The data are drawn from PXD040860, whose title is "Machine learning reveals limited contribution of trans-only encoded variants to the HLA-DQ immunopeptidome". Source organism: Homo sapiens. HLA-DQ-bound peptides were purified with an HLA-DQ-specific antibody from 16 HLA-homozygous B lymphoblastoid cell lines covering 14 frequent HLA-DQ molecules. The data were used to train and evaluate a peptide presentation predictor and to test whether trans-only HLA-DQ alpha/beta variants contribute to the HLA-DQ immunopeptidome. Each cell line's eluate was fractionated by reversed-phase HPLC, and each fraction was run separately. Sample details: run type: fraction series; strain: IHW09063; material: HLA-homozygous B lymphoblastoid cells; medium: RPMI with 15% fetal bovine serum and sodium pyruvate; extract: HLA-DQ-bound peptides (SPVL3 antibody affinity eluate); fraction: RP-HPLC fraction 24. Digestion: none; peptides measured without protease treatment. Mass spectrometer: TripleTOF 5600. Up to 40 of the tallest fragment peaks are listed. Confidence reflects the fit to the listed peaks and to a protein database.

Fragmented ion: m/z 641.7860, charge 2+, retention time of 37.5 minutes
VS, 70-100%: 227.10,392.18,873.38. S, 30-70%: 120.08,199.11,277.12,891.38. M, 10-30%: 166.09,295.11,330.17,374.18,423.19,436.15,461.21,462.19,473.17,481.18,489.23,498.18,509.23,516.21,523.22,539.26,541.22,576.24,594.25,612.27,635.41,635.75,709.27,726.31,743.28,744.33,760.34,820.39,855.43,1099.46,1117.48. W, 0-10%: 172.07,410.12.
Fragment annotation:
* 120.08 = imm(F)
* 166.09 = y1
* 172.07 = int GN
* 199.11 = int PE-CO
* 227.10 = int PE
* 277.12 = y2-H2O
* 330.17 = int TID
* 374.18 = y3-H2O
* 392.18 = y3
* 498.18 = b6-H2O
* 516.21 = b6
* 539.26 = y4
* 612.27 = b7-NH3
* 726.31 = b8-H2O
* 744.33 = b8
* 873.38 = b9-H2O
* 891.38 = b9
* 1099.46 = b11-H2O
* 1117.48 = b11
Assignment: ADGNGTIDFPEF (probable, 90%)
Modifications: none
Molecular formula: C57H79N13O21
Monoisotopic mass: 1281.5513 Da
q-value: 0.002
Observed mass: 1281.557 Da